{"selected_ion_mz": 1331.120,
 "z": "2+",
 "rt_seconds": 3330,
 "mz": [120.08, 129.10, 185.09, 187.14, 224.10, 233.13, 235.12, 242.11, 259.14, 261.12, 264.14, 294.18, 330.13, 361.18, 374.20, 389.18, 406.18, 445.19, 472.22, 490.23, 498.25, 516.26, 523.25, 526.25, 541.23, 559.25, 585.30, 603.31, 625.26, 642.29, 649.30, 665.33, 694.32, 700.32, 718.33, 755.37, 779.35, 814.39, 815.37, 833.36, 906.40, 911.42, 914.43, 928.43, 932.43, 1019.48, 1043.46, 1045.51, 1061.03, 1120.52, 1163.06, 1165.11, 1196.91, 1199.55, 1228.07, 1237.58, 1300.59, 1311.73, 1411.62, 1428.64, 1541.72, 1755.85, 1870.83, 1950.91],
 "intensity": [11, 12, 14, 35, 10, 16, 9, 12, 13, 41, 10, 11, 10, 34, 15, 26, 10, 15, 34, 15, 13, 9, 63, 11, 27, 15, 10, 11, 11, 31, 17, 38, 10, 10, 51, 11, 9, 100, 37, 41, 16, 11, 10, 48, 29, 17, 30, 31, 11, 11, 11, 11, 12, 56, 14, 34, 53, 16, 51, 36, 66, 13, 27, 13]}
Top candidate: STPSGFTLDDVIQTGVDNPGHPYIM 90%
Chemical formula: C117H177N29O40S
Matched intensity: 59%
Bond coverage: 10 of 24
Stretches of unproven order: S1-L8, D10-V11, G15-V16, P19-H21, P22-M25
Peak annotations:
- 523.25: y4
- 814.39: y7 +PGH
- 928.43: y8 +N
- 1043.46: y9 +D
- 1199.55: y11 +GV
- 1300.59: y12 +T
- 1428.64: y13 +Q
- 1541.72: y14 +I
- 1755.85: y16 +DV
- 1870.83: y17 +D
- 906.40: b9
- 1120.52: b11 +DV
- 911.42: y8-NH3
- 642.29: y12-NH3++
- 1411.62: y13-NH3
- 1228.07: y23-H2O++
- 559.25: b6-H2O
- 185.09: internal PS
- 224.10: internal PSG-H2O
- 233.13: internal PY-CO
- 235.12: internal HP
- 242.11: internal PSG
- 261.12: internal PY
- 330.13: internal DDV
- 374.20: internal PYI
- 389.18: internal PSGF
- 406.18: internal NPGH
- 445.19: internal TLDD
- 490.23: internal PSGFT
- 603.31: internal PSGFTL
- 665.33: internal PGHPYI
- 120.08: Imm-F

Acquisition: The specimen is from Homo sapiens. Fragmentation used: HCD.